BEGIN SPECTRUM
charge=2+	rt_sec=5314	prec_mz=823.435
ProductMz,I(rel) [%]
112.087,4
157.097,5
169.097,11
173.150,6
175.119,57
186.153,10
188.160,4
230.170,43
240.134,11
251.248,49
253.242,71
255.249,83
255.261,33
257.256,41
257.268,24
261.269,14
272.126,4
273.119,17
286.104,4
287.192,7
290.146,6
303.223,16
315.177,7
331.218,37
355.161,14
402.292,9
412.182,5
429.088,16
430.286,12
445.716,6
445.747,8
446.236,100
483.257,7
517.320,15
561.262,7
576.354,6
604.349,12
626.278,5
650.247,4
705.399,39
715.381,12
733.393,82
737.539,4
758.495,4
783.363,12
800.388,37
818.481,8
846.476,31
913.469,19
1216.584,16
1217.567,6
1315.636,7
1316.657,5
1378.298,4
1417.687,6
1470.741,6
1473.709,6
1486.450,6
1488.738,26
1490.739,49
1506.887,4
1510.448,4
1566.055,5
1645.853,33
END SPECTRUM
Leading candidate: [+229.1629]-TVSSEIPAADGVDR
Posterior probability: 99%
PTMs: a TMT 6/10/11-plex tag on the N-terminus; Chemical formula: C66[13C]4H117N18[15N]O26; Calculated mass: 1644.8522 Da; Share of listed intensity explained: 56%; Bond coverage: 10 of 13; Protein: Amine oxidase (A0A3Q2EA73); Position in protein: 46-59; Taxon: Cyprinodon variegatus; Neutral mass: 1644.855 Da; Residues whose order the peaks leave open: P7-A9, G11-V12
Fragment matches: 175.119 (y1 +R) | 290.146 (y2 +D) | 446.236 (y4 +GV) | 561.262 (y5 +D) | 800.388 (y8 +PAA) | 913.469 (y9 +I) | 1216.584 (y12 +SSE) | 331.218 (b1 +[+229.1629]-T) | 430.286 (b2 +V) | 517.320 (b3 +S) | 604.349 (b4 +S) | 733.393 (b5 +E) | 846.476 (b6 +I) | 273.119 (y2-NH3) | 783.363 (y8-NH3) | 715.381 (b5-H2O) | 303.223 (a1) | 402.292 (a2) | 576.354 (a4) | 705.399 (a5) | 818.481 (a6) | 1645.853 (parent) | 157.097 (int GV) | 169.097 (int PA) | 240.134 (int PAA) | 272.126 (int DGV) | 355.161 (int PAAD) | 412.182 (int PAADG) | 112.087 (Imm-R-NH3) | 230.170 (tag ion)

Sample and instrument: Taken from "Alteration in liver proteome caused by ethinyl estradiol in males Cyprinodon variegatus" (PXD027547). Source organism: Cyprinodon variegatus. Experimental condition: run type: fraction series; material: liver; sex: male; TMT mix: 5 ethinyl estradiol 100 ng/L pools and 5 solvent control (DMSO) pools; time: 7 days exposure. Protease used: trypsin. Acquired on LTQ Orbitrap Elite.